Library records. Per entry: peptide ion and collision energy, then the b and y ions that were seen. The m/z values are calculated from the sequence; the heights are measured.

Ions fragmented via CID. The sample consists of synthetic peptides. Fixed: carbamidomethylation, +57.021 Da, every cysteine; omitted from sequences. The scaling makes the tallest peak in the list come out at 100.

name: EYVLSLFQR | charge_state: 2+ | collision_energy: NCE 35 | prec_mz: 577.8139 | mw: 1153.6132
M/Z | I | assignment
175.119 | 7 | y(1)
282.169 | 1 | y(4)++
293.113 | 12 | b(2)
303.178 | 14 | y(2)
382.227 | 6 | y(6)++
392.182 | 18 | b(3)
431.761 | 11 | y(7)++
450.246 | 62 | y(3)
505.266 | 15 | b(4)
513.293 | 6 | y(8)++
563.330 | 40 | y(4)
592.298 | 4 | b(5)
650.362 | 100 | y(5)
705.382 | 8 | b(6)
763.446 | 51 | y(6)
852.450 | 4 | b(7)
862.515 | 21 | y(7)
980.509 | 7 | b(8)
1025.578 | 5 | y(8)
//

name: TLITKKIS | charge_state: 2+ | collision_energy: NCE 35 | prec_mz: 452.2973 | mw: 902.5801
M/Z | I | assignment
215.139 | 63 | b(2)
219.134 | 6 | y(2)
279.186 | 1 | b(5)++
288.689 | 1 | y(5)++
328.223 | 8 | b(3)
343.234 | 3 | b(6)++
345.231 | 77 | y(6)++
347.229 | 10 | y(3)
399.776 | 59 | b(7)++
401.773 | 14 | y(7)++
429.271 | 7 | b(4)
475.324 | 13 | y(4)
557.366 | 3 | b(5)
576.372 | 62 | y(5)
685.461 | 11 | b(6)
689.456 | 100 | y(6)
798.545 | 4 | b(7)
//

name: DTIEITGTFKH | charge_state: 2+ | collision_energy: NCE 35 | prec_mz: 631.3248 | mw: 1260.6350
M/Z | I | assignment
217.082 | 7 | b(2)
284.172 | 11 | y(2)
330.166 | 9 | b(3)
345.682 | 3 | y(6)++
402.224 | 8 | y(7)++
431.240 | 11 | y(3)
459.209 | 50 | b(4)
466.745 | 16 | y(8)++
523.287 | 38 | y(9)++
532.288 | 11 | y(4)
553.790 | 15 | b(10)++
572.293 | 16 | b(5)
573.811 | 48 | y(10)++
589.309 | 50 | y(5)
673.340 | 13 | b(6)
690.357 | 100 | y(6)
730.362 | 3 | b(7)
803.441 | 65 | y(7)
831.409 | 8 | b(8)
932.484 | 60 | y(8)
978.478 | 11 | b(9)
1045.568 | 8 | y(9)
1106.573 | 4 | b(10)
//

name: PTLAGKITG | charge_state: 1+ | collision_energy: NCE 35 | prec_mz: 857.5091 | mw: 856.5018
M/Z | I | assignment
312.192 | 2 | b(3)
383.229 | 8 | b(4)
418.266 | 2 | y(4)
440.250 | 4 | b(5)
475.287 | 6 | y(5)
546.325 | 6 | y(6)
568.345 | 48 | b(6)
659.409 | 7 | y(7)
681.429 | 100 | b(7)
760.456 | 1 | y(8)
782.477 | 66 | b(8)
//

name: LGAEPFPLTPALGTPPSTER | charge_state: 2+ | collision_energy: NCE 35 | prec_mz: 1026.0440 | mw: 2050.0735
M/Z | I | assignment
304.162 | 1 | y(2)
371.193 | 5 | b(4)
405.209 | 2 | y(3)
468.245 | 1 | b(5)
492.241 | 2 | y(4)
563.299 | 2 | y(11)++
589.294 | 4 | y(5)
615.314 | 25 | b(6)
686.347 | 91 | y(6)
712.366 | 1 | b(7)
718.891 | 18 | y(14)++
787.394 | 11 | y(7)
792.425 | 2 | y(15)++
825.451 | 16 | b(8)
840.951 | 70 | y(16)++
844.416 | 27 | y(8)
905.473 | 4 | y(17)++
926.498 | 35 | b(9)
940.991 | 4 | y(18)++
957.500 | 9 | y(9)
969.502 | 19 | y(19)++
1094.588 | 5 | b(11)
1125.590 | 100 | y(11)
1207.672 | 14 | b(12)
1226.638 | 26 | y(12)
1264.694 | 5 | b(13)
1339.722 | 4 | y(13)
1365.741 | 35 | b(14)
1436.774 | 66 | y(14)
1462.794 | 2 | b(15)
1583.843 | 3 | y(15)
1680.896 | 16 | y(16)
1876.969 | 2 | b(19)
//

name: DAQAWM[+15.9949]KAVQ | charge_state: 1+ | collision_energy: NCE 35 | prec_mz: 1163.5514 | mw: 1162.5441
M/Z | I | assignment
386.167 | 2 | b(4)
445.277 | 4 | y(4)
572.246 | 6 | b(5)
592.312 | 4 | y(5)
719.282 | 11 | b(6)
778.392 | 4 | y(6)
847.377 | 6 | b(7)
849.429 | 4 | y(7)
918.414 | 36 | b(8)
1017.482 | 100 | b(9)
1048.524 | 13 | y(9)
//

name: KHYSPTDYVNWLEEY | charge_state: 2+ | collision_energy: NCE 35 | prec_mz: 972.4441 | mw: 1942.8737
M/Z | I | assignment
429.224 | 4 | b(3)
440.166 | 2 | y(3)
516.257 | 5 | b(4)
553.250 | 4 | y(4)
696.323 | 10 | b(11)++
714.357 | 2 | b(6)
739.330 | 6 | y(5)
752.865 | 21 | b(12)++
817.386 | 39 | b(13)++
829.384 | 20 | b(7)
853.373 | 6 | y(6)
881.907 | 100 | b(14)++
952.441 | 2 | y(7)
992.447 | 7 | b(8)
1091.516 | 29 | b(9)
1115.504 | 7 | y(8)
1205.559 | 16 | b(10)
1230.531 | 1 | y(9)
1391.638 | 22 | b(11)
1428.632 | 8 | y(11)
1504.722 | 25 | b(12)
1515.664 | 5 | y(12)
1633.765 | 6 | b(13)
1678.727 | 3 | y(13)
//

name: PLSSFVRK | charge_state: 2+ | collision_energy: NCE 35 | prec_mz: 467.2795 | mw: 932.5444
M/Z | I | assignment
147.113 | 2 | y(1)
211.144 | 20 | b(2)
298.176 | 7 | b(3)
303.214 | 3 | y(2)
362.211 | 14 | y(6)++
385.208 | 3 | b(4)
394.227 | 11 | b(7)++
402.282 | 7 | y(3)
418.753 | 13 | y(7)++
532.277 | 2 | b(5)
549.351 | 7 | y(4)
636.383 | 15 | y(5)
723.415 | 100 | y(6)
787.446 | 6 | b(7)
836.499 | 10 | y(7)
//

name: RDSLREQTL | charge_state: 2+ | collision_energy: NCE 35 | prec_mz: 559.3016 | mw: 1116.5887
M/Z | I | assignment
233.150 | 15 | y(2)
272.135 | 60 | b(2)
314.680 | 30 | b(5)++
323.680 | 15 | y(5)++
359.167 | 10 | b(3)
379.201 | 60 | b(6)++
443.230 | 50 | b(7)++
472.251 | 40 | b(4)
481.251 | 10 | y(8)++
493.754 | 100 | b(8)++
628.353 | 15 | b(5)
646.352 | 5 | y(5)
759.436 | 15 | y(6)
846.468 | 95 | y(7)
961.495 | 25 | y(8)
//

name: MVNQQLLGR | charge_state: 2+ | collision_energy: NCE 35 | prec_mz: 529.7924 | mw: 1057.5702
M/Z | I | assignment
175.119 | 8 | y(1)
229.658 | 1 | y(4)++
231.116 | 19 | b(2)
232.140 | 47 | y(2)
345.224 | 40 | y(3)
357.716 | 2 | y(6)++
414.738 | 43 | y(7)++
458.309 | 34 | y(4)
464.272 | 11 | y(8)++
473.218 | 12 | b(4)
586.367 | 30 | y(5)
601.276 | 14 | b(5)
714.360 | 33 | b(6)
827.444 | 28 | b(7)
828.469 | 100 | y(7)
884.466 | 5 | b(8)
927.537 | 8 | y(8)
//

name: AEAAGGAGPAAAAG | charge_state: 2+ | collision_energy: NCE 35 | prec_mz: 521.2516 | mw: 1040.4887
M/Z | I | assignment
218.114 | 10 | y(3)
272.124 | 10 | b(3)
343.161 | 19 | b(4)
400.183 | 10 | b(5)
457.241 | 24 | y(6)
514.262 | 29 | y(7)
528.241 | 14 | b(7)
585.263 | 14 | b(8)
642.321 | 14 | y(9)
699.342 | 33 | y(10)
753.353 | 10 | b(10)
770.379 | 24 | y(11)
824.390 | 29 | b(11)
895.427 | 100 | b(12)
//

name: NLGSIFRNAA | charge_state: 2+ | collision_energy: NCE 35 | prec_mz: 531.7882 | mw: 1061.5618
M/Z | I | assignment
228.134 | 26 | b(2)
275.135 | 3 | y(3)
285.156 | 7 | b(3)
346.198 | 1 | y(6)++
372.188 | 13 | b(4)
394.724 | 2 | b(7)++
418.225 | 5 | y(8)++
431.236 | 17 | y(4)
451.746 | 11 | b(8)++
474.767 | 9 | y(9)++
485.272 | 12 | b(5)
487.264 | 100 | b(9)++
578.305 | 46 | y(5)
632.340 | 9 | b(6)
691.389 | 25 | y(6)
778.421 | 15 | y(7)
788.441 | 9 | b(7)
835.442 | 99 | y(8)
902.484 | 5 | b(8)
//

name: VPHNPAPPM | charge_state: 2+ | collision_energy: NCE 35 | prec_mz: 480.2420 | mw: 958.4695
M/Z | I | assignment
150.058 | 1 | y(1)
247.111 | 16 | y(2)
334.187 | 2 | b(3)
344.164 | 100 | y(3)
357.190 | 4 | b(7)++
405.716 | 14 | b(8)++
415.201 | 1 | y(4)
430.708 | 2 | y(8)++
448.230 | 10 | b(4)
512.254 | 3 | y(5)
616.320 | 84 | b(6)
626.297 | 2 | y(6)
713.373 | 12 | b(7)
810.426 | 4 | b(8)
//

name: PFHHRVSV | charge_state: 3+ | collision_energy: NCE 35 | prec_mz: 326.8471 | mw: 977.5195
M/Z | I | assignment
118.086 | 5 | y(1)
191.597 | 8 | b(3)++
205.118 | 9 | y(2)
245.128 | 5 | b(2)
260.127 | 8 | b(4)++
299.177 | 97 | y(5)++
304.187 | 5 | y(3)
338.177 | 16 | b(5)++
367.706 | 23 | y(6)++
382.187 | 22 | b(3)
387.712 | 15 | b(6)++
431.228 | 46 | b(7)++
441.241 | 100 | y(7)++
460.288 | 17 | y(4)
597.347 | 17 | y(5)
//